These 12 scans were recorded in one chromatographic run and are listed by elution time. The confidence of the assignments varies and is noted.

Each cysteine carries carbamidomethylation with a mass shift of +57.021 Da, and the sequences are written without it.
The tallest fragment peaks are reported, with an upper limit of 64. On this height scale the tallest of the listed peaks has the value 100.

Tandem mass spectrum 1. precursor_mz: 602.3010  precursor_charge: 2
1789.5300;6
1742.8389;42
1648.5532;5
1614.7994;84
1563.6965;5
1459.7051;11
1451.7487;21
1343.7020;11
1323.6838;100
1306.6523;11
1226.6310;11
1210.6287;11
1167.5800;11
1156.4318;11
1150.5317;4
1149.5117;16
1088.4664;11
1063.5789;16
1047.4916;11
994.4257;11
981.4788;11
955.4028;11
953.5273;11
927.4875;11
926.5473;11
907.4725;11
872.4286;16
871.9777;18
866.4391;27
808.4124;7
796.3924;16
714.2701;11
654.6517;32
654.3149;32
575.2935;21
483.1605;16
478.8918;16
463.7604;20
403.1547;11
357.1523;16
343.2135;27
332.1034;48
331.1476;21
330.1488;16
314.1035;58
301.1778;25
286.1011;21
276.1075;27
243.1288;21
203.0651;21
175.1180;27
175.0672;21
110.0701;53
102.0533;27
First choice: unknown

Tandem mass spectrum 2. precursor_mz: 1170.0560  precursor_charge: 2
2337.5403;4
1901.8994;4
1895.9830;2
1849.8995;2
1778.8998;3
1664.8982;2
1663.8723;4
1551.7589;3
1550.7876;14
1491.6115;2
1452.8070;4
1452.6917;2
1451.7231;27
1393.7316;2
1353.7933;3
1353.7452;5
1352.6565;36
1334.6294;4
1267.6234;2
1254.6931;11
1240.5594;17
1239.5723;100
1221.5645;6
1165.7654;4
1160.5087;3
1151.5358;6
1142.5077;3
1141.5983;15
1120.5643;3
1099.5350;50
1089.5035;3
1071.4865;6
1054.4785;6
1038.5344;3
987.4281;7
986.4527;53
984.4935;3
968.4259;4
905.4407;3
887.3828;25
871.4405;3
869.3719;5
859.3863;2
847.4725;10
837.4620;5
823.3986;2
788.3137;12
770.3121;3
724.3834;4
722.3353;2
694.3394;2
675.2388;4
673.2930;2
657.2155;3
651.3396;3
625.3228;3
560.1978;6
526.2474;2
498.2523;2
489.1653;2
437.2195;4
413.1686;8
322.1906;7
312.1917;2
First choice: no peptide assigned

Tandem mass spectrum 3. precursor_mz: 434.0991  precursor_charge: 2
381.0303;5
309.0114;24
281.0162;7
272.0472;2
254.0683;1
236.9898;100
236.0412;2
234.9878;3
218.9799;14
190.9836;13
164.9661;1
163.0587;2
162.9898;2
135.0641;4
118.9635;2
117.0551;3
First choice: none found

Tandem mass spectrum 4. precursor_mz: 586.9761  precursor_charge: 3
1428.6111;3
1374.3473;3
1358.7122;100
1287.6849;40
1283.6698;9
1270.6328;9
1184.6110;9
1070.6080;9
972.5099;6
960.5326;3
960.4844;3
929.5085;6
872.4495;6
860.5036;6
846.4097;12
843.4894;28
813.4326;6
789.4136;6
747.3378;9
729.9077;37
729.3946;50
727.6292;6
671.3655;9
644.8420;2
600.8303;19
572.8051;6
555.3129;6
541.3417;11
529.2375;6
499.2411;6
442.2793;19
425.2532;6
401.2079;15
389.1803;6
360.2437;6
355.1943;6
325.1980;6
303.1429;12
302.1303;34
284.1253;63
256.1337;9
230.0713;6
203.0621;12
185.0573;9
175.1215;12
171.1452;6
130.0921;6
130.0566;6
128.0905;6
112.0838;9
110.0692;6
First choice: DSVVASGGPEYRVPLGR
Confidence in the match: near certain, 98%
Lower-ranked matches: none
Peak labels:
175.12: y1
185.06: b2-18
284.13: b3-18
302.13: b3
401.21: b4
425.25: y4-17
442.28: y4
541.34: y5
600.83: y11^2+
729.39: y14^2+
813.43: y16-18^2+
843.49: y7-17
860.50: y7
972.51: y8-17
1270.63: y12-17
1287.68: y12
1358.71: y13

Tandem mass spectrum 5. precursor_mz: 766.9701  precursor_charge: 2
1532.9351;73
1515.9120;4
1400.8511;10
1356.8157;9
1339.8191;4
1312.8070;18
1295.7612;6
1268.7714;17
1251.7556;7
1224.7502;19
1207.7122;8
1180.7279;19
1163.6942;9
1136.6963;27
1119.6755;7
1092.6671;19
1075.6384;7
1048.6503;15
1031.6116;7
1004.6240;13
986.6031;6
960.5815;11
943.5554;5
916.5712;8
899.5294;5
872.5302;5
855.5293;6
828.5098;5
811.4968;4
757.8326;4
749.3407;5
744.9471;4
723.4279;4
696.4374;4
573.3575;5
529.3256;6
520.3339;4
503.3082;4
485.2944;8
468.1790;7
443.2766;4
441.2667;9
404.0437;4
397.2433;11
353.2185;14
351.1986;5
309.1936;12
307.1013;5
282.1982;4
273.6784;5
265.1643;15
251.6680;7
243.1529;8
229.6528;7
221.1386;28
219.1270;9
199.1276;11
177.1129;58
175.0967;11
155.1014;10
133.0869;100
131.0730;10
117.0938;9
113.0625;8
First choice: unknown

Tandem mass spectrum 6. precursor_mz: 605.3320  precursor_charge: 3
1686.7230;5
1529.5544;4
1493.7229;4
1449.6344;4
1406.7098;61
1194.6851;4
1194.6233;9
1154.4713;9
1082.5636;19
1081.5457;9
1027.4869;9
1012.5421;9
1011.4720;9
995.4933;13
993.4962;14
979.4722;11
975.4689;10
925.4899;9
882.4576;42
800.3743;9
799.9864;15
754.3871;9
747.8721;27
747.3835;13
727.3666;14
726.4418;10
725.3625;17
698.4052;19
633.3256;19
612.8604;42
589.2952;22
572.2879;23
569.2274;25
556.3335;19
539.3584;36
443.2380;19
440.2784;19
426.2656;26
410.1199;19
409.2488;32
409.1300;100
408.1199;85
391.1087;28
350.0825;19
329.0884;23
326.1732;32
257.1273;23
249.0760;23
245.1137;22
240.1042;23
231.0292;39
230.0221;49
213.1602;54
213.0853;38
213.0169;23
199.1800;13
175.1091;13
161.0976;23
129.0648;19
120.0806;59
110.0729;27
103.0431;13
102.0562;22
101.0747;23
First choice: unknown

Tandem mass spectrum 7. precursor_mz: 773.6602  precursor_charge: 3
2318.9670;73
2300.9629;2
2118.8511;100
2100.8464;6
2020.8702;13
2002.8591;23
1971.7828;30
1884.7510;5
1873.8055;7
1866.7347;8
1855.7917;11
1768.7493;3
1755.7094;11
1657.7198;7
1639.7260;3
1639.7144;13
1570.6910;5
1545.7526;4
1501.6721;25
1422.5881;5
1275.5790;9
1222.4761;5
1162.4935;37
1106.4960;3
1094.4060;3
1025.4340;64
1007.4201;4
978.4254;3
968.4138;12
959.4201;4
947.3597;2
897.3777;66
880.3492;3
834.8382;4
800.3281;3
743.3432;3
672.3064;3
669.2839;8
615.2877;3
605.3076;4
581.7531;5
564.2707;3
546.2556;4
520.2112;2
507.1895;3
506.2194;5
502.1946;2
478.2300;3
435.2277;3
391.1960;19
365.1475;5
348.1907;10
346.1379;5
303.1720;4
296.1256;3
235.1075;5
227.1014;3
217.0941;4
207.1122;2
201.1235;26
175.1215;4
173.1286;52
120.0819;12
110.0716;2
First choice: TVFSESS(ph)PELHGAPMYDSER
Confidence in the match: near certain, 99%
Lower-ranked matches: none
Peak labels:
110.07: immonium H
120.08: immonium F
173.13: a2
175.12: y1
201.12: b2
207.11: internal FS-28
227.10: internal PE
235.11: internal FS
348.19: b3
391.20: y3
435.23: b4
506.22: y4
507.19: internal PMYD
546.26: b5-18
564.27: b5
581.75: y10^2+
605.31: internal PELHGA
669.28: y5
800.33: y6
834.84: y14^2+
880.35: y7-17
897.38: y7
959.42: b18-98^2+
968.41: y8
1007.42: y9-18
1025.43: y9
1162.49: y10
1275.58: y11
1422.59: b13
1501.67: y13
1570.69: y14-98
1657.72: y15-98
1755.71: y15
1866.73: y16-18
1873.81: y17-98
1884.75: y16
1971.78: y17
2020.87: y18-98
2100.85: y18-18
2118.85: y18
2318.97: precursor

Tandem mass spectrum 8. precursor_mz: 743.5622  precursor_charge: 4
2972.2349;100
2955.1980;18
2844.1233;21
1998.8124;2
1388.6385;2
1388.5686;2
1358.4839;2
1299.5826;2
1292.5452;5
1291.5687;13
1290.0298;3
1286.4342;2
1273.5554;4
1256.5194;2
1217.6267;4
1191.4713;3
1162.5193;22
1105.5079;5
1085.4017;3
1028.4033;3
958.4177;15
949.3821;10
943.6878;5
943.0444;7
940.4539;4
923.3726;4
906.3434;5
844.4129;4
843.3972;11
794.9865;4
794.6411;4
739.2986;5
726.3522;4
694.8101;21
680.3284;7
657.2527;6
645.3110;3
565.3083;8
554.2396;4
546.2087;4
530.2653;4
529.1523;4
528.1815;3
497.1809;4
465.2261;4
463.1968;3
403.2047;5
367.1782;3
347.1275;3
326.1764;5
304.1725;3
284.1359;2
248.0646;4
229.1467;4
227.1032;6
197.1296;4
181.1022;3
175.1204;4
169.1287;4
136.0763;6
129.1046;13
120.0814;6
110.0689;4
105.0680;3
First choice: no reliable match

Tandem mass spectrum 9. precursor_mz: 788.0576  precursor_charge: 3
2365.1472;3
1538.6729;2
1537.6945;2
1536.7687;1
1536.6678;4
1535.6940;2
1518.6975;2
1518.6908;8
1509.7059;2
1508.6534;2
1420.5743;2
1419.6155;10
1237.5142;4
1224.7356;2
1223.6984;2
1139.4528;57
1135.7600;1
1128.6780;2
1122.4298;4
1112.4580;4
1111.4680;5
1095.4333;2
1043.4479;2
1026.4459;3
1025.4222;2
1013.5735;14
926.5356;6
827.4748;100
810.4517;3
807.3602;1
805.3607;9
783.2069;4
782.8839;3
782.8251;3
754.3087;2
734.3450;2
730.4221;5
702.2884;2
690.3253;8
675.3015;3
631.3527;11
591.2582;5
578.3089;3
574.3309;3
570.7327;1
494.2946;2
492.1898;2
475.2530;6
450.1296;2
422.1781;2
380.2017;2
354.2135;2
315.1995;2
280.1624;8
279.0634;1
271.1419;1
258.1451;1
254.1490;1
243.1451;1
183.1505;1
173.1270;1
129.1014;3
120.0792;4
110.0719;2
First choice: unidentified

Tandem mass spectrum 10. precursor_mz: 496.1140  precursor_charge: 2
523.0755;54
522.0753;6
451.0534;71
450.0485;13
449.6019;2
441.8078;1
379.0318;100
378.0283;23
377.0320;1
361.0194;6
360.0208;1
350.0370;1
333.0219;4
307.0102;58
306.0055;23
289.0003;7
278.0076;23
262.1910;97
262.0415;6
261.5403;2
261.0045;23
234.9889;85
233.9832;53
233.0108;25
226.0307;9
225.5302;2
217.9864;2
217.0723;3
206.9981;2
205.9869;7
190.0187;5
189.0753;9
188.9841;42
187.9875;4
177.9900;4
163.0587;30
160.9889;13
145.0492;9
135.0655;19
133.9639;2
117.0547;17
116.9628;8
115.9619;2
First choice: unknown

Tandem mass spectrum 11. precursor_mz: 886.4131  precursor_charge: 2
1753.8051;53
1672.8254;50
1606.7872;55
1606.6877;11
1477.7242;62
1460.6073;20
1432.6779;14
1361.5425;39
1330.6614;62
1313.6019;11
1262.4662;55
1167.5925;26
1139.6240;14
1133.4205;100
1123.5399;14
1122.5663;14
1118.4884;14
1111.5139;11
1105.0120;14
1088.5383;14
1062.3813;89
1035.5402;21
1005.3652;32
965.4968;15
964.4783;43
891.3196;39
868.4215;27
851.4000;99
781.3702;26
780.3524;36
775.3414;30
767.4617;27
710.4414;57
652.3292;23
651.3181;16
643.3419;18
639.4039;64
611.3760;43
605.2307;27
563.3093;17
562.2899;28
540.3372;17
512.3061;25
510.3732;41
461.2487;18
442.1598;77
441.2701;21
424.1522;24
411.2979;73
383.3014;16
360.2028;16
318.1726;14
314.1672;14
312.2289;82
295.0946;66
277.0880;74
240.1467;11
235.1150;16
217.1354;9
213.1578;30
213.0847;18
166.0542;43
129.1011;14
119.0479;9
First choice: no confident match

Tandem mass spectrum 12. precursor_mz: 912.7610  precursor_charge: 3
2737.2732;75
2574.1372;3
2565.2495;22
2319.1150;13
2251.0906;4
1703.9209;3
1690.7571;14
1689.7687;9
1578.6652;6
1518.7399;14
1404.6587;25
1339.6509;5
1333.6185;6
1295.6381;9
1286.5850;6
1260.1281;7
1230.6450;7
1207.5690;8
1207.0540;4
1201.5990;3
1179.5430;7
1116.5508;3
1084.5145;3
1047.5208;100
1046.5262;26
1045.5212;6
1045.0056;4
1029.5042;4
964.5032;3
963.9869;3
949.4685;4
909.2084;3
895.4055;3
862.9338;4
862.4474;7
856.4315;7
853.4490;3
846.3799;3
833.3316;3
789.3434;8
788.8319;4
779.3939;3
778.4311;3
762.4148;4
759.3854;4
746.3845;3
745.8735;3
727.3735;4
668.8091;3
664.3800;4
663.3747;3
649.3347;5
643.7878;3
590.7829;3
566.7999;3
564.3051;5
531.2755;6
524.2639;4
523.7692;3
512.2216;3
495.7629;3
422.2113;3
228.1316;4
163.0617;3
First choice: none found

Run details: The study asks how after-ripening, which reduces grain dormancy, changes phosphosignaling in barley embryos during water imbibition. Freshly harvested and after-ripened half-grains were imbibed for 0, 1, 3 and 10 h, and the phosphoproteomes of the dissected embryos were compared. Conditions of this sample: organism: Hordeum vulgare; strain: Golden Promise; material: embryo; extract: phosphopeptide enrichment (HAMMOC, titania). enzyme=trypsin. Tandem mass spectra were obtained on TripleTOF 5600.